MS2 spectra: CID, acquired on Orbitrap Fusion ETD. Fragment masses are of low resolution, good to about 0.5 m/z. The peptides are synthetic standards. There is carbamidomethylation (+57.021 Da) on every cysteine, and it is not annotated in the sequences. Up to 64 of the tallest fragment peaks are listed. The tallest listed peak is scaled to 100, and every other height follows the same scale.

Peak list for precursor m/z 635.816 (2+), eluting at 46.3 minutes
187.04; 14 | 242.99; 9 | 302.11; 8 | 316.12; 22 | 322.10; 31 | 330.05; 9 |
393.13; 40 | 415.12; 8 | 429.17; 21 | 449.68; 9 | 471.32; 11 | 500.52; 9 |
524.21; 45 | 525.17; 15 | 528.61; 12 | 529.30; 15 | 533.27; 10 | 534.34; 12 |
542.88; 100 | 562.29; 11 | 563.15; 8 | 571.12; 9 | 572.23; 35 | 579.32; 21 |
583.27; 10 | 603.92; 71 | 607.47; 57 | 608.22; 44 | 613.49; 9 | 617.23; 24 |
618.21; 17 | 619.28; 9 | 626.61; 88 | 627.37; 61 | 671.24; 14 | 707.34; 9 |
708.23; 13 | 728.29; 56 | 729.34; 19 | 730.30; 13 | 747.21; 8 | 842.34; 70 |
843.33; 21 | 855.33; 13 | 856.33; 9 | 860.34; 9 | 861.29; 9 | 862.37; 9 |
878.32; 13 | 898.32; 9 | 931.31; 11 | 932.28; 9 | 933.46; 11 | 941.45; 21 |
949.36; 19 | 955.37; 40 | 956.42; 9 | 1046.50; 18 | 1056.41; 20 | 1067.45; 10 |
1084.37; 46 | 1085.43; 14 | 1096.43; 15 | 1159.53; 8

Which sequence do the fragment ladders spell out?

Neutral precursor mass: 1269.617 Da, from m/z 635.816 at charge 2+.

y fragments, read from the C-terminus, starting with one water and one proton (19.018):
y2 322.10: +303.08 = a gap that may be F + R, or M(+15.99) + R (this step gives no order)
y3 393.13: +71.03 = A
y4 524.21: +131.08 = M
y5 671.24: +147.03 = F
y6 728.29: +57.05 = G
y7 842.34: +114.05 = N
y8 955.37: +113.03 = L/I
y9 1084.37: +129.00 = E
End of the y ladder to MH+: 186.25 = a gap that may be W, or A + D, or E + G, or S + V (this step gives no order)

b series from the N-terminal end, starting value H+ (1.007):
b? 187.04: +186.03 = a gap that may be W, or A + D, or E + G, or S + V (this step gives no order)
b? 316.12: +129.08 = E
b? 429.17: +113.05 = L/I
b? 747.21: +318.04 = unidentified residues
b? 878.32: +131.11 = M
b? 949.36: +71.04 = A
b? 1096.43: +147.07 = F
Last b ion to whole peptide (MH+, less water): 156.18 = R

What the steps support is (186.03 Da)ELNGFMAFR; they leave the rest open. L is written for L/I.

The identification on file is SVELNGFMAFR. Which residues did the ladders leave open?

SV accounts for the 186.03 gap (calc. 186.100).
The peptide's calculated mass is 1269.618 Da.

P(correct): 99%
Fragment assignments: y2 at 322.10; y3 at 393.13; y4 at 524.21; y5 at 671.24; y6 at 728.29; y7 at 842.34; y8 at 955.37; y9 at 1084.37; y9 2+ at 542.88; b2 at 187.04; b3 at 316.12; b4 at 429.17; b7 at 747.21; b8 at 878.32; b9 at 949.36; b10 at 1096.43; y9-NH3 at 1067.45; b8-H2O at 860.34; b9-H2O at 931.31; b6-NH3 or y10-H2O 2+ at 583.27; precursor-H2O 2+ at 626.61; y6 M+1 at 729.34; y7 M+1 at 843.33; y8 M+1 at 956.42; y9 M+1 at 1085.43